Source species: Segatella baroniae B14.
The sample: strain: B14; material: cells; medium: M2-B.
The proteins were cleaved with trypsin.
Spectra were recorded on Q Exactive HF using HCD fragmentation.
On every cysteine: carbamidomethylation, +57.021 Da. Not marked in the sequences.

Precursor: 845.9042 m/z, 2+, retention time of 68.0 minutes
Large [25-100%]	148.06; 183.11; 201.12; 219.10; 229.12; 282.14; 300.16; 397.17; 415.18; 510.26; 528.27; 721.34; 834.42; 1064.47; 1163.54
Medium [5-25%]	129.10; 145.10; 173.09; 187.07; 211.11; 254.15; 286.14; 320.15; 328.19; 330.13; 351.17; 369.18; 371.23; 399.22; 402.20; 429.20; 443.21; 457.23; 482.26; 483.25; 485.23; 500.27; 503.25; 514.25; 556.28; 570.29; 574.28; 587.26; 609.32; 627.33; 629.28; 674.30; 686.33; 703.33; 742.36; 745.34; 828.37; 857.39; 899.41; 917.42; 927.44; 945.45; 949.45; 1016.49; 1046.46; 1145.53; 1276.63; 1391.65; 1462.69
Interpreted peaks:
148.06	y1+
219.10	y2+
320.15	y3+
721.34	y7+
834.42	y8+
949.45	y9+
1064.47	y10+
1163.54	y11+
1276.63	y12+
1391.65	y13+
1462.69	y14+
229.12	b2+
300.16	b3+
415.18	b4+
528.27	b5+
627.33	b6+
742.36	b7+
857.39	b8+
686.33	b13++
703.33	y7-H2O+
1046.46	y10-H2O+
1145.53	y11-H2O+
211.11	b2-H2O+
282.14	b3-H2O+
397.17	b4-H2O+
510.26	b5-H2O+
609.32	b6-H2O+
201.12	a2+
500.27	a5+
145.10	int(AT-CO)
173.09	int(AT)
187.07	int(AD)
286.14	int(VAD)
328.19	int(DLV)
330.13	int(VDD)
399.22	int(VADL)
402.20	int(KDSA)
443.21	int(DLVD)
Possible peptides:
* EVADLVDDIKDSATAE	confident, 99%
Modifications: none; Explained intensity: 74%; Organism: Segatella baroniae; Neutral mass: 1689.794 Da; Order not shown by the fragments: E1-V2, K10-A13